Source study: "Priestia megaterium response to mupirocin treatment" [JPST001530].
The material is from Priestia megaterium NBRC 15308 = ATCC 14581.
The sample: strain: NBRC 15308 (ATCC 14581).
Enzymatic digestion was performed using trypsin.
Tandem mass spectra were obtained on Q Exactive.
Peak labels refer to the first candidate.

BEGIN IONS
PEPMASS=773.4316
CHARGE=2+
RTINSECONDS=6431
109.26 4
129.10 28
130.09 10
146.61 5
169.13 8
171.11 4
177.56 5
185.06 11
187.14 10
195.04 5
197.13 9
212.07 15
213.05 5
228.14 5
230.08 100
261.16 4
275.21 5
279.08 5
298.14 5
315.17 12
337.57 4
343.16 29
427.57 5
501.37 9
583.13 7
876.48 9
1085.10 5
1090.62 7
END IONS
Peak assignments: 275.21 [y2 +KK] | 501.37 [y4 +LL] | 876.48 [y7 +MED] | 1090.62 [y9 +TI] | 230.08 [b2 +DN] | 343.16 [b3 +L] | 129.10 [y1-18] | 130.09 [y1-17] | 212.07 [b2-18] | 213.05 [b2-17] | 315.17 [a3]
Peptide call: DNLLTIMEDLLKK (99%)
Elemental formula: C68H120N16O22S
Calculated monoisotopic mass: 1544.8484 Da
Error: +0.2 ppm
Matched intensity: 70%
Cleavages seen: 6 of 12
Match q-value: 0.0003
From protein: UTP--glucose-1-phosphate uridylyltransferase (galU, A0A0B6ASW3)
Position in protein: 276-288
Species: Priestia megaterium
Observed mass: 1544.849 Da